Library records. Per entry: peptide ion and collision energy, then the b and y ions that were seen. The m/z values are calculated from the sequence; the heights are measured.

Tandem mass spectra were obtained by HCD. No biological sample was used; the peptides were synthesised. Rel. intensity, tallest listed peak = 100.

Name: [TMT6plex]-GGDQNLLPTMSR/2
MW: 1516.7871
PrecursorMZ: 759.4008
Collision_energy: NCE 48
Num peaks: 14
175.119 41 y1
262.151 11 y2
287.192 11 b1
344.213 11 b2
393.191 6 y3
459.240 72 b3
587.299 46 b4
591.292 19 y5
701.342 100 b5
704.376 7 y6
814.426 19 b6
817.460 4 y7
927.510 6 b7
1059.562 7 y9

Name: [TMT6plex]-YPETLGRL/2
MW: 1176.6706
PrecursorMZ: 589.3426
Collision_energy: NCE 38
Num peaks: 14
132.102 6 y1
288.203 3 y2
345.224 7 y3
393.234 100 b1
458.309 3 y4
490.286 2 b2
523.795 20 b7^2
559.356 26 y5
619.329 33 b3
688.399 4 y6
720.377 37 b4
785.452 95 y7
833.461 15 b5
890.482 15 b6

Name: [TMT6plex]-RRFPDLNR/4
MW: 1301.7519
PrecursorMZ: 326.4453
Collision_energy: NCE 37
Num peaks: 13
175.119 100 y1
181.462 16 b2^3
193.639 14 b1^2
230.485 7 b3^3
271.690 10 b2^2
289.162 91 y2
301.178 58 b5^3
386.271 12 b1
393.750 22 b4^2
402.246 95 y3
451.264 14 b5^2
517.273 31 y4
614.326 19 y5